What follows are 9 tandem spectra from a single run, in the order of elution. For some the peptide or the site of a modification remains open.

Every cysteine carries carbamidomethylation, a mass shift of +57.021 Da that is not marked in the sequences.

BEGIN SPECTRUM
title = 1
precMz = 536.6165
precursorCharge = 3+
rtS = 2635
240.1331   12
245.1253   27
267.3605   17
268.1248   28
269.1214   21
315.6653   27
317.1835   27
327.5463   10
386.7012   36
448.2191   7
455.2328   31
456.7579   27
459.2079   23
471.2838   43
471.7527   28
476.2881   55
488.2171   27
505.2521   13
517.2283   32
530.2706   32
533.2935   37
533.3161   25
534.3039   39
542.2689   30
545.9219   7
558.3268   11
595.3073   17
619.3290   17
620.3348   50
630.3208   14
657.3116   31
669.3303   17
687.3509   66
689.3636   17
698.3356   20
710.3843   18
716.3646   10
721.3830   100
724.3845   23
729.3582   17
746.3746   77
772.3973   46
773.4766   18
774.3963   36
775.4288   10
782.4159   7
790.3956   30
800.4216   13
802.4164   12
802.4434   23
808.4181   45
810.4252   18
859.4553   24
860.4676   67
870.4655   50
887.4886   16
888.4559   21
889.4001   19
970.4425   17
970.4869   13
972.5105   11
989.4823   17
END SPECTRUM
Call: KAAPFDGLSTSGSITR, probability 90%
PTMs: none | Elemental formula: C69H114N20O24 | Error: -2.4 ppm | Stretches of unproven order: K1-A3, P4-D6, S11-G12, S13-R16
Peak assignments: {"y(4)": 476.2881, "y(6)": 620.3348, "y(7)": 721.3830, "y(8)": 808.4181, "y(13)²⁺": 669.3303, "b(6)": 630.3208, "b(6)²⁺": 315.6653, "b(7)": 687.3509, "b(8)": 800.4216, "y(8)-H2O": 790.3956, "b(8)-H2O": 782.4159, "b(10)-H2O": 970.4869, "internal-AAP": 240.1331}

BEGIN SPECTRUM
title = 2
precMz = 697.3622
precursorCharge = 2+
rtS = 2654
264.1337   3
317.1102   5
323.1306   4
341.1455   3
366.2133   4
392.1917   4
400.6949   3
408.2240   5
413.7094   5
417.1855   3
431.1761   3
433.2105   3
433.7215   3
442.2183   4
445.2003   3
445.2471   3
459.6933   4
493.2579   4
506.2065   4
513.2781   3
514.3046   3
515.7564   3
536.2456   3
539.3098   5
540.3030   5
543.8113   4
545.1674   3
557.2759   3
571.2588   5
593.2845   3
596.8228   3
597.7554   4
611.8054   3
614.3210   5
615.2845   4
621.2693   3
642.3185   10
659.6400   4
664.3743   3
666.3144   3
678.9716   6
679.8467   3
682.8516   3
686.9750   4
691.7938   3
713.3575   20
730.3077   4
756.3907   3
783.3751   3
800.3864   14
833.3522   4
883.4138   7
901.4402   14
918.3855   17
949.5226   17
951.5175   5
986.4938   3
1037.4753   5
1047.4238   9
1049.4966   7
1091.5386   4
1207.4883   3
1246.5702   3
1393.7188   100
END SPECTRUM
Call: SNDKPTIMVFNK, probability 90%
PTMs: none | Elemental formula: C61H100N16O19S | Error: +1.9 ppm | Stretches of unproven order: S1-N2, P5-I7, M8-V9, F10-K12
Peak assignments: {"y(3)": 408.2240, "y(8)": 949.5226, "y(9)²⁺": 539.3098, "y(10)²⁺": 596.8228, "b(3)": 317.1102, "b(4)": 445.2003, "b(7)": 756.3907, "b(9)": 986.4938, "prec": 1393.7188}

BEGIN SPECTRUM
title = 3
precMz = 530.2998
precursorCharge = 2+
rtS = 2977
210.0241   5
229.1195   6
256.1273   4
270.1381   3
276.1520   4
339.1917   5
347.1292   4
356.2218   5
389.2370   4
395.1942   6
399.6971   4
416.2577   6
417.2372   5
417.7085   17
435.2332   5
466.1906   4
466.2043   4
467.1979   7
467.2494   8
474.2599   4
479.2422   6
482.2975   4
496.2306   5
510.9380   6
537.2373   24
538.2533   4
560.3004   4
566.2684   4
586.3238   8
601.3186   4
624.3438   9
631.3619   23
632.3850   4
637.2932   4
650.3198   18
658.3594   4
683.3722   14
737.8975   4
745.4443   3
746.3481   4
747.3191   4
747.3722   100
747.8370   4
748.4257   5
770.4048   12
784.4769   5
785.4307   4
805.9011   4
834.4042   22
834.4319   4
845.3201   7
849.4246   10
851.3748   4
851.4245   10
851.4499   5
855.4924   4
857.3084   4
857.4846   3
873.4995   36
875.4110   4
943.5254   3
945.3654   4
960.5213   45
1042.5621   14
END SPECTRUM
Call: VSEILEIEK, probability 98%
PTMs: none | Elemental formula: C47H82N10O17 | Error: -0.8 ppm | Stretches of unproven order: E3-I4, L5-E6, E8-K9
Peak assignments: {"y(2)": 276.1520, "y(3)": 389.2370, "y(5)": 631.3619, "y(7)": 873.4995, "y(8)": 960.5213}

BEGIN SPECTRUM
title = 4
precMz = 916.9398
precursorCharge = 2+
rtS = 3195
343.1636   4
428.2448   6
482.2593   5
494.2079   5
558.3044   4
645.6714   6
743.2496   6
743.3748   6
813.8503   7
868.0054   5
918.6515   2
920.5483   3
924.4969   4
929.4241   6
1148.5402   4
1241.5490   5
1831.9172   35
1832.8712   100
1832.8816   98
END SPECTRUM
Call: LKDAFEEAGEGFGATYK, probability 90%
PTMs: none | Elemental formula: C83H121N19O28 | Error: +1.2 ppm | Stretches of unproven order: L1-A4, F5-A8, G9-E10, G11-G13, A14-K17
Peak assignments: {"y(4)": 482.2593, "y(7)": 743.3748, "y(9)": 929.4241, "b(4)": 428.2448, "y(12)-NH3": 1241.5490, "prec": 1832.8712}

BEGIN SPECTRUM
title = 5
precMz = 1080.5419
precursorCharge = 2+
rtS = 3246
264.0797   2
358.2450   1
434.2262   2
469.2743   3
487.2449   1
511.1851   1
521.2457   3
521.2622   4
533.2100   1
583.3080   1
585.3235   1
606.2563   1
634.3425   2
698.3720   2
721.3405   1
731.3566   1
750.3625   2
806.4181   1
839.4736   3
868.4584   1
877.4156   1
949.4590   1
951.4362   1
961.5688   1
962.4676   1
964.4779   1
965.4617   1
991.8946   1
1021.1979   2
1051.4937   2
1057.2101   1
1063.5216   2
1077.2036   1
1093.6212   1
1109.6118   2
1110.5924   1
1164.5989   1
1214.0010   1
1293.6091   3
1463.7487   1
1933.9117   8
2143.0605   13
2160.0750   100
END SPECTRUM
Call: LINQNNGIEISSQDLSTGEK, probability 90%
PTMs: none | Elemental formula: C89H150N26O36 | Error: -0.6 ppm | Stretches of unproven order: N3-Q4, G7-I8, E9-I10, Q13-D14, T17-K20
Peak assignments: {"y(4)": 434.2262, "y(5)": 521.2622, "y(6)": 634.3425, "y(8)": 877.4156, "y(10)": 1051.4937, "y(12)": 1293.6091, "y(14)": 1463.7487, "y(18)": 1933.9117, "b(4)": 469.2743, "b(10)": 1109.6118, "y(7)-H2O": 731.3566, "prec": 2160.0750}

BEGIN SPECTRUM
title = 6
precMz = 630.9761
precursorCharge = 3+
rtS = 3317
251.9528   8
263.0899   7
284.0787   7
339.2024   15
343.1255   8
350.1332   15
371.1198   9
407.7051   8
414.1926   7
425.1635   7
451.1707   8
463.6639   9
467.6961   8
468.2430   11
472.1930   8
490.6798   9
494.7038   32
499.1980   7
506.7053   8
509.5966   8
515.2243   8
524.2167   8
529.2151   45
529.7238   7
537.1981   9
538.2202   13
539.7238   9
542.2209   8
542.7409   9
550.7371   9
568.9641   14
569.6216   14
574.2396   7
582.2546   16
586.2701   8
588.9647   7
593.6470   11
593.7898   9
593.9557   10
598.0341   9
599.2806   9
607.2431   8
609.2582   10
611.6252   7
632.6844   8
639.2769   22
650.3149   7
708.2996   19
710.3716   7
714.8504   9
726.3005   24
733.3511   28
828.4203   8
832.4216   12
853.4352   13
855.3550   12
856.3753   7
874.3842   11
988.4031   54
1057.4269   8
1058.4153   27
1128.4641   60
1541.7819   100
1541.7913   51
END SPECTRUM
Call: ADYPQLELEVDEDKAR, probability 60%
Peak assignments: {"y(6)": 733.3511, "y(7)": 832.4216, "y(13)": 1541.7819, "b(3)": 350.1332, "y(7)-H2O²⁺": 407.7051, "y(10)-NH3²⁺": 593.7898, "y(11)-NH3²⁺": 650.3149}

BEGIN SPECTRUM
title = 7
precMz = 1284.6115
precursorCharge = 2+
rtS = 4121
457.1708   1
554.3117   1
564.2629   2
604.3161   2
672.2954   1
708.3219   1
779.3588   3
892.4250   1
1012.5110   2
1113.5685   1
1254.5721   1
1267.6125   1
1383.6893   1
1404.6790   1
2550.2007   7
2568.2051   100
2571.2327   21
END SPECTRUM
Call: ITGSVYYLDTSNSFQIASGSQDSK, probability 90%
PTMs: none | Elemental formula: C111H170N28O42 | Error: +2.2 ppm | Stretches of unproven order: I1-D9, S11-N12, S13-Q15, S18-G19, S20-K24
Peak assignments: {"y(5)": 564.2629, "y(7)": 708.3219, "y(8)": 779.3588, "y(9)": 892.4250, "y(12)": 1254.5721, "b(9)": 1012.5110, "b(10)": 1113.5685}

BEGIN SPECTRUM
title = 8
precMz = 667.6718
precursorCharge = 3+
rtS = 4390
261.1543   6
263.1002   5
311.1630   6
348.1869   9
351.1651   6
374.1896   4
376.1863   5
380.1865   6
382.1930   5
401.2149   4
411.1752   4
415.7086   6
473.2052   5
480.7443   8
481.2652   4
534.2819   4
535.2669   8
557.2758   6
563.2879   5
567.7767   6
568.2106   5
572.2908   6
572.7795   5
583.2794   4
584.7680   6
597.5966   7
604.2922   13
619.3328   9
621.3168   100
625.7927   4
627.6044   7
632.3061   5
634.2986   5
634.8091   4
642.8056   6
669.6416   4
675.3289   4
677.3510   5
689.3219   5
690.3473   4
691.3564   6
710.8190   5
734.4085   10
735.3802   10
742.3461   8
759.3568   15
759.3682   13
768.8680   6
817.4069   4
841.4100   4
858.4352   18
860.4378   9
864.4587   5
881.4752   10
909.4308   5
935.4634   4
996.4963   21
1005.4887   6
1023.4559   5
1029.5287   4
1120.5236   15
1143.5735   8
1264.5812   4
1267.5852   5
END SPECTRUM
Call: AKTQSNEVFDFLSSVSNK, probability 99%
PTMs: none | Elemental formula: C87H137N23O31 | Error: +4.2 ppm | Stretches of unproven order: A1-E7, S14-V15, N17-K18
Peak assignments: {"y(2)": 261.1543, "y(3)": 348.1869, "y(5)": 534.2819, "y(6)": 621.3168, "y(6)²⁺": 311.1630, "y(7)": 734.4085, "y(8)": 881.4752, "y(9)": 996.4963, "y(10)": 1143.5735, "y(10)²⁺": 572.2908, "b(7)": 759.3682, "b(7)²⁺": 380.1865, "b(8)": 858.4352, "b(9)": 1005.4887, "b(10)": 1120.5236, "b(11)": 1267.5852, "b(11)²⁺": 634.2986, "y(6)-NH3": 604.2922, "y(8)-NH3": 864.4587, "y(10)-H2O²⁺": 563.2879, "y(12)-H2O²⁺": 677.3510, "b(7)-NH3": 742.3461, "b(8)-NH3": 841.4100, "b(11)-NH3²⁺": 625.7927, "b(14)-H2O²⁺": 768.8680, "internal-FD": 263.1002, "internal-EVF": 376.1863}

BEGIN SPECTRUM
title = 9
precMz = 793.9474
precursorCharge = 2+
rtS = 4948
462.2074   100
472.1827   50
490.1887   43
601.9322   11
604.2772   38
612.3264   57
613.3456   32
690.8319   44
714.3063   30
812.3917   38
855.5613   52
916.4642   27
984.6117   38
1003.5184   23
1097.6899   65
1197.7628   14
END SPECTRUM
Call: GSDMVIEIANLALLK, probability 60%
Peak assignments: {"y(8)": 855.5613, "y(9)": 984.6117, "y(10)": 1097.6899, "b(5)": 490.1887, "b(5)-H2O": 472.1827, "b(7)-H2O": 714.3063}

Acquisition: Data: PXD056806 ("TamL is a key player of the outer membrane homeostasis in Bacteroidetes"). The sample analysed here came from Flavobacterium johnsoniae. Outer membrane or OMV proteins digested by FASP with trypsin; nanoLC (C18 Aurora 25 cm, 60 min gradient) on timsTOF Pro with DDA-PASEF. Peptides were generated by digestion with trypsin. Acquired on timsTOF Pro.